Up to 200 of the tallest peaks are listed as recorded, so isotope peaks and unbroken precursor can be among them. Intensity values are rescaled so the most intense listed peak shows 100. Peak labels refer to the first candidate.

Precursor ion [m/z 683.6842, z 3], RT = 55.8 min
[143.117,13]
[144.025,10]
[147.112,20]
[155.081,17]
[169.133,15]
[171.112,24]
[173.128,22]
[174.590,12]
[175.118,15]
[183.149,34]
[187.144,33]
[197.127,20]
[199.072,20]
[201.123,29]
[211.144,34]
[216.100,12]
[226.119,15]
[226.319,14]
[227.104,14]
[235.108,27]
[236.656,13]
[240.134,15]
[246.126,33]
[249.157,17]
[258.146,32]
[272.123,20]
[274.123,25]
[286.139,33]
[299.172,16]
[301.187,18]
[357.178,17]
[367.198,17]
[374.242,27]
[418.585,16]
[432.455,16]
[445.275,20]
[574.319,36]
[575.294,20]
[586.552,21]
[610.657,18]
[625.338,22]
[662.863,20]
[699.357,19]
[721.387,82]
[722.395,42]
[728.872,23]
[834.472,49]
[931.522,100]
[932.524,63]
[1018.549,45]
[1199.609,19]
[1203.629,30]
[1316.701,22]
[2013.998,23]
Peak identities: y(1) = 147.112, y(4) = 374.242, y(5) = 445.275, y(6) = 574.319, y(7) = 721.387, y(8) = 834.472, y(9) = 931.522, y(10) = 1018.549, y(12) = 1203.629, b(3) = 286.139, a(3) = 258.146, internal EAA = 272.123, internal LGQ = 299.172, y(7) M+1 = 722.395, y(9) M+1 = 932.524
Match: DGISSLC(+57.02)LGQSPLFEAAGVK
Confidence in the match: 99%
PTMs: carbamidomethylation on C7
Elemental formula: C89H145N23O30S
Error: +2.9 ppm
Share of listed intensity explained: 44%
Backbone bonds with an ion: 10 of 19
From protein: LUD domain-containing protein (HMP0721_2472, E6MKD6)
Observed mass: 2048.031 Da

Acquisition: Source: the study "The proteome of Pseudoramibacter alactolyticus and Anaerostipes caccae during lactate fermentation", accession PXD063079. Species in the dataset: Anaerostipes caccae and Pseudoramibacter alactolyticus. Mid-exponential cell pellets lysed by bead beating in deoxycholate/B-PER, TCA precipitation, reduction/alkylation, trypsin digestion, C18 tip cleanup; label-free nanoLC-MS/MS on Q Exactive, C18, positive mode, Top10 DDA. Sample conditions: material: cells; time: mid-exponential phase. Digestion enzyme: trypsin. These are HCD spectra acquired on Q Exactive.